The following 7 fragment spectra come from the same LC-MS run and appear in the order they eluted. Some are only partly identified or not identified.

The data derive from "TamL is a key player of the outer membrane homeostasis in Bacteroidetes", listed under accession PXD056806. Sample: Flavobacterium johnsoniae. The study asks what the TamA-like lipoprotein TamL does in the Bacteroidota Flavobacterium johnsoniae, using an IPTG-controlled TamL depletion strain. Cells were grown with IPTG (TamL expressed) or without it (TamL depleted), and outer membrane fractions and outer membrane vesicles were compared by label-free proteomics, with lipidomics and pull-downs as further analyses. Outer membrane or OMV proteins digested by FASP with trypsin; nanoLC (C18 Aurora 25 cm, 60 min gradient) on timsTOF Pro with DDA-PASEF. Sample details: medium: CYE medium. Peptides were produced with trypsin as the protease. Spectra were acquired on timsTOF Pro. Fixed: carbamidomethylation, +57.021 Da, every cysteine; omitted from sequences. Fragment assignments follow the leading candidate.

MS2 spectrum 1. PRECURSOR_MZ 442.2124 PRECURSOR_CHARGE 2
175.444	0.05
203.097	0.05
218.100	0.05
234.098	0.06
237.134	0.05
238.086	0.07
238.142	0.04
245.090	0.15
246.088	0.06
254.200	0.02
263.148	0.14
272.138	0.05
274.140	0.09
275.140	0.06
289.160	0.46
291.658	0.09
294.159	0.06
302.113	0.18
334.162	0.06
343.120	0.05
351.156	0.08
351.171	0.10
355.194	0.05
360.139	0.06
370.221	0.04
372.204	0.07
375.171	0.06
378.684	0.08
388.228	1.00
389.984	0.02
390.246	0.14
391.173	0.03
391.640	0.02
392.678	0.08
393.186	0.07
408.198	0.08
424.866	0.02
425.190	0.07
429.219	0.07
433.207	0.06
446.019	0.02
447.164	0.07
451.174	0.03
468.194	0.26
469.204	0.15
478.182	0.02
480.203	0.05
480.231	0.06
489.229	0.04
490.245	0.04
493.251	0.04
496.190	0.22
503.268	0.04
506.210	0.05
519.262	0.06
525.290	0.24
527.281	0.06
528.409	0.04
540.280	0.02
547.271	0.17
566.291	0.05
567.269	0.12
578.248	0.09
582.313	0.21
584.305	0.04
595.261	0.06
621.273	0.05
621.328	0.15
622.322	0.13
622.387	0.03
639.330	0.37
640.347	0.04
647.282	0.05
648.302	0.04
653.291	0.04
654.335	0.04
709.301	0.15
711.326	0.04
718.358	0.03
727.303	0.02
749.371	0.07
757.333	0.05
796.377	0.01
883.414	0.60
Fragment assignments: 237.134 is HV internal; 245.090 is b2; 263.148 is y5++; 272.138 is y3-NH3; 289.160 is y3; 291.658 is y6++; 302.113 is b3; 370.221 is y4-H2O; 388.228 is y4; 433.207 is precursor-H2O++; 468.194 is a5; 478.182 is b5-H2O; 496.190 is b5; 525.290 is y5; 567.269 is a6; 582.313 is y6; 595.261 is b6; 639.330 is y7; 709.301 is b8; 883.414 is precursor
Candidates, best first:
* N[-17.0265]FGGHVGGR, probability 0.75
Observed mass: 882.410 Da

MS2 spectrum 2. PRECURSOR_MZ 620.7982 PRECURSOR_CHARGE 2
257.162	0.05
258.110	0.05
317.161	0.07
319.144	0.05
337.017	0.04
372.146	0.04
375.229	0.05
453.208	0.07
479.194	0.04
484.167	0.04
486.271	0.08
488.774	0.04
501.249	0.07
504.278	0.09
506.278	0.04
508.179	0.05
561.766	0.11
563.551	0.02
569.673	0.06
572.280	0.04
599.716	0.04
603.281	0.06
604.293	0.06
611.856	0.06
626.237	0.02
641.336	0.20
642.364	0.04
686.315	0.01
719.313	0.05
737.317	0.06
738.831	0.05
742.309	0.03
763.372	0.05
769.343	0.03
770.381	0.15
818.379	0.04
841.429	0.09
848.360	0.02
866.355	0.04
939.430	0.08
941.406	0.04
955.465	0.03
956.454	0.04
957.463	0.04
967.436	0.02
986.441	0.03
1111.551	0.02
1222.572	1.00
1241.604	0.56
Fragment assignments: 257.162 is y2-NH3; 375.229 is y3; 453.208 is b5-H2O; 486.271 is y4-H2O; 504.278 is y4; 641.336 is y5; 719.313 is b7-H2O; 737.317 is b7; 770.381 is y6; 841.429 is y7; 848.360 is b8-H2O; 866.355 is b8; 955.465 is y8; 1111.551 is y10
Candidates, best first:
* EGVNAEHETVR, probability 0.99
Modifications: none | Calculated mass: 1239.5844 Da | Precursor error: -2.0 ppm | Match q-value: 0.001 | Species: Flavobacterium johnsoniae | Observed mass: 1239.582 Da

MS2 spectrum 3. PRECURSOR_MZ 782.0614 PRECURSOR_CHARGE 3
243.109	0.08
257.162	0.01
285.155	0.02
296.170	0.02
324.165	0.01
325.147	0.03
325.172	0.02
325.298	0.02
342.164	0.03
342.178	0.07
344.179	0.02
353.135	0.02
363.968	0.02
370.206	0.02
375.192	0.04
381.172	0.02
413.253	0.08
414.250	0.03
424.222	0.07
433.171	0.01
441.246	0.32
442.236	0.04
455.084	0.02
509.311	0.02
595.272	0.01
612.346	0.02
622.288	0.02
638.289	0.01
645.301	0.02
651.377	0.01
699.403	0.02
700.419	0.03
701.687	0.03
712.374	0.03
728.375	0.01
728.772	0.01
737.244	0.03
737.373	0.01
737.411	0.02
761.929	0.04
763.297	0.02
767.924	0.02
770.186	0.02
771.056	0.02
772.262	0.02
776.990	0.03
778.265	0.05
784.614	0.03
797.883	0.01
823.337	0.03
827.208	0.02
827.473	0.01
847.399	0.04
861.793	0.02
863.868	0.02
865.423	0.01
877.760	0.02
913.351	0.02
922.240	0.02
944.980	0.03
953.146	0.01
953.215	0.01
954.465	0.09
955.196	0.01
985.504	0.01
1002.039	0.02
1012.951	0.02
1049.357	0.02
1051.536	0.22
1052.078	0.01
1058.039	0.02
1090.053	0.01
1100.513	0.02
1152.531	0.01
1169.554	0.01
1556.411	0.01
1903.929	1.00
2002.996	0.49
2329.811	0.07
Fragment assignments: 243.109 is b3; 285.155 is NAV internal; 324.165 is b4-H2O; 342.178 is b4; 413.253 is a5; 424.222 is b5-NH3; 441.246 is b5; 612.346 is PLTGSR internal; 638.289 is y13-NH3++; 651.377 is b7; 712.374 is b15++; 847.399 is y17++; 1051.536 is y21++; 1903.929 is y19; 2002.996 is y20
Candidates, best first:
* GNAVVPLTGSRN[+0.9840]GAQGQVFDGGNK, probability 0.35
Observed mass: 2343.162 Da

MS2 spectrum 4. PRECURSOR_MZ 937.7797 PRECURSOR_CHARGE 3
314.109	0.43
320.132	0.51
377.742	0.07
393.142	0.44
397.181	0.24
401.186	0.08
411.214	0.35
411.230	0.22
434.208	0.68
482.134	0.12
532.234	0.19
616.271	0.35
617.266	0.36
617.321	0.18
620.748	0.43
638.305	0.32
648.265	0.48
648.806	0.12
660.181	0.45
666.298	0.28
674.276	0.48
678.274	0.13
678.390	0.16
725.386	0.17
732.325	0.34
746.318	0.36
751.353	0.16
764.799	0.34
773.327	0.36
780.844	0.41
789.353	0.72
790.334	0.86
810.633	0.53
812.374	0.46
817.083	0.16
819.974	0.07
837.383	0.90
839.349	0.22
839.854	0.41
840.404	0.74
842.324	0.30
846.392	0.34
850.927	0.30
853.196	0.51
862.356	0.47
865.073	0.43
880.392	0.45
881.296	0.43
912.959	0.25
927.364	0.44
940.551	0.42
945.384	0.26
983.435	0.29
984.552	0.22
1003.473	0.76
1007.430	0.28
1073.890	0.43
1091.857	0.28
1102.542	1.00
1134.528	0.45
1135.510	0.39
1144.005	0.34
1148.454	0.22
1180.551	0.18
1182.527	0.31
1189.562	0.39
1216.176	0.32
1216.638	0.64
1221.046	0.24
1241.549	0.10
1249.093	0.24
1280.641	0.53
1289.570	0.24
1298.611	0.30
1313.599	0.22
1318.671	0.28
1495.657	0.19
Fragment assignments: 411.230 is y3; 434.208 is b4; 725.386 is y6; 732.325 is b7-H2O; 840.404 is y7; 862.356 is b8-NH3; 1003.473 is y8; 1102.542 is y9; 1180.551 is y21-NH3++
Candidates, best first:
* QAFSTTNETNSQGQTIVYDNSLTYK with an M+1 precursor, probability 0.85
Modifications: none | Calculated mass: 2809.3042 Da | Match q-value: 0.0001 | Species: Flavobacterium johnsoniae | Observed mass: 2810.317 Da (M+1 peak)

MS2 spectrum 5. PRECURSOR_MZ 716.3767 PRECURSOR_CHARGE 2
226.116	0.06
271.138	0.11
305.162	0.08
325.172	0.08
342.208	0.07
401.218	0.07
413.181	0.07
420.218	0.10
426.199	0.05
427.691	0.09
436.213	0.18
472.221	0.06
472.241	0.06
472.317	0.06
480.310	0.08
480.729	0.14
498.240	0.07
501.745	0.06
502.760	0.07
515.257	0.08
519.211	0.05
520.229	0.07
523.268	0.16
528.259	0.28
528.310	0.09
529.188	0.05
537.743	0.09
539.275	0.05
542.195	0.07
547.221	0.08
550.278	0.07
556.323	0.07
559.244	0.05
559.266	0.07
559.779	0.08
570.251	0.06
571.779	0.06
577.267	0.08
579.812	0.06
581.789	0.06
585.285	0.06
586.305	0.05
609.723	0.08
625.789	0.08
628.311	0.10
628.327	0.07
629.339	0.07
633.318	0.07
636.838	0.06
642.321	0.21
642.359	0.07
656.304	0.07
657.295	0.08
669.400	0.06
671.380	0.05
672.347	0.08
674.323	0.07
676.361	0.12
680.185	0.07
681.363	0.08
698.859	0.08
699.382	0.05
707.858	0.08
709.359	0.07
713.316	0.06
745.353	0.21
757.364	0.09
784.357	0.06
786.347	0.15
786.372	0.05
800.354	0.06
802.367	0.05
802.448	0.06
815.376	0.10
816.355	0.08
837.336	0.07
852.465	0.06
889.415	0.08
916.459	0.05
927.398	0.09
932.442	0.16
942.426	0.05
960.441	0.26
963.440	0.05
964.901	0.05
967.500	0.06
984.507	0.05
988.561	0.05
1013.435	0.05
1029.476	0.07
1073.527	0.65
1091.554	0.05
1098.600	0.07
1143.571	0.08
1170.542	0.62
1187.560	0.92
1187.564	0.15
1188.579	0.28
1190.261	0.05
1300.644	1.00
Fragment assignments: 342.208 is y3-NH3; 413.181 is b5-H2O; 472.221 is b11-NH3++; 472.317 is y4; 480.729 is b11++; 528.259 is b12-H2O++; 529.188 is b6-NH3; 585.285 is b13-H2O++; 628.327 is y13-H2O++; 642.321 is b14-NH3++; 656.304 is b7-H2O; 657.295 is b7-NH3; 669.400 is y7-H2O; 672.347 is y14-NH3++; 674.323 is b7; 707.858 is precursor-NH3++; 745.353 is b8; 784.357 is b9-H2O; 802.367 is b9; 889.415 is b10; 932.442 is a11; 942.426 is b11-H2O; 960.441 is b11; 1073.527 is b12; 1098.600 is y11-NH3; 1170.542 is b13-NH3; 1187.564 is b13; 1300.644 is b14
Candidates, best first:
* ASGTNDKAGSALNLL, probability 0.99
Modifications: none | Calculated mass: 1430.7365 Da | Precursor error: +1.6 ppm | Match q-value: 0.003 | Observed mass: 1430.739 Da

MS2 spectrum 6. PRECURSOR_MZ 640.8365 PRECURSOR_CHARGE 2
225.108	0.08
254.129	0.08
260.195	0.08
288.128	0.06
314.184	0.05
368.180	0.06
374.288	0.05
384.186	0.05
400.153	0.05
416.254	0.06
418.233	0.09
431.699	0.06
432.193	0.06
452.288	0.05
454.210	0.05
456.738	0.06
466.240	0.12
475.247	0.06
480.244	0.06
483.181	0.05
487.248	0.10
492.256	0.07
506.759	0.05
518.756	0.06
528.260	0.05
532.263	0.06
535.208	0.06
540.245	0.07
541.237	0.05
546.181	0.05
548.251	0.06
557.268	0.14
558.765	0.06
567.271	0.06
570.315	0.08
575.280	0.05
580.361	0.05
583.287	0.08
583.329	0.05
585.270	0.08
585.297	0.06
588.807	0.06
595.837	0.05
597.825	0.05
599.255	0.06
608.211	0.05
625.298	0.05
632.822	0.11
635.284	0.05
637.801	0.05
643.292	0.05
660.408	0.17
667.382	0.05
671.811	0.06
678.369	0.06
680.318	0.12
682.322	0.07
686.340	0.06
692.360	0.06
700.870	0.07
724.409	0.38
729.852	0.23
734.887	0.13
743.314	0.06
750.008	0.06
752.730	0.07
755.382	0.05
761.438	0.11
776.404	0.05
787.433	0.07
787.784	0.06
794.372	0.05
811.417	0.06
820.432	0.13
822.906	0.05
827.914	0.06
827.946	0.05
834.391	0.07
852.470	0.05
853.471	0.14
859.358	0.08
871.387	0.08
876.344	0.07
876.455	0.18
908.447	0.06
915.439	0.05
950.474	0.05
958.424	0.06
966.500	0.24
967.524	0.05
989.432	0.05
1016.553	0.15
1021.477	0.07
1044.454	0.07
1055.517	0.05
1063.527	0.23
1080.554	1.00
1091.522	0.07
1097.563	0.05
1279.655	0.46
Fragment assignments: 260.195 is y2; 475.247 is y8-NH3++; 532.263 is y9-NH3++; 540.245 is b5-NH3; 557.268 is b5; 588.807 is y10-NH3++; 660.408 is y6-CH4SO; 667.382 is y5; 724.409 is y6; 743.314 is b7-H2O; 852.470 is y7; 966.500 is y8; 1016.553 is y9-CH4SO; 1021.477 is b9; 1063.527 is y9-NH3; 1080.554 is y9
Candidates, best first:
* SINNQGM[+15.9949]FILK, probability 0.99
Modifications: oxidation on M7 | Calculated mass: 1279.6595 Da | Precursor error: -0.8 ppm | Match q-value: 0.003 | Species: Flavobacterium johnsoniae | Observed mass: 1279.658 Da

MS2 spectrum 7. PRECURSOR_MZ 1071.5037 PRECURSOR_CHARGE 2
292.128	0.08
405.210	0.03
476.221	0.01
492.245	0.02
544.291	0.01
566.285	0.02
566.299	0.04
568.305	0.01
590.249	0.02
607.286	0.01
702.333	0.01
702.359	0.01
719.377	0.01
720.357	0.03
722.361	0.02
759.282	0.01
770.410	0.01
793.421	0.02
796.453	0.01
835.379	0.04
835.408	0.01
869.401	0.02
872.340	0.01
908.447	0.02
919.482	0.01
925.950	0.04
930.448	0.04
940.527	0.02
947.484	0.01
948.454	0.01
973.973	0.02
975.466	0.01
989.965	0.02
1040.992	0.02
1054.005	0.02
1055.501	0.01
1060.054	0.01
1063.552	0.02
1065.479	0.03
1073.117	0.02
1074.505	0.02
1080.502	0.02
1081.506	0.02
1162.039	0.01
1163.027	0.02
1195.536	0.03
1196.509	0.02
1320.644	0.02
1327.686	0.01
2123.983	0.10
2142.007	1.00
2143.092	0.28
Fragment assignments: 292.128 is b2; 405.210 is b3; 492.245 is b4; 566.299 is y4; 590.249 is b5-NH3; 702.333 is b6-H2O; 720.357 is b6; 793.421 is y6; 835.379 is b7; 869.401 is y15++; 908.447 is y7; 925.950 is y16++; 930.448 is b8-H2O; 948.454 is b8; 989.965 is y17++; 1080.502 is y9; 1081.506 is y9 13C; 2142.007 is precursor
Candidates, best first:
* YQISN[+0.9840]LDLNGDDQVDYLR, probability 0.65
* YQISNLDLN[+0.9840]GDDQVDYLR, probability 0.30
Same sequence; the site is what is uncertain.
Observed mass: 2140.993 Da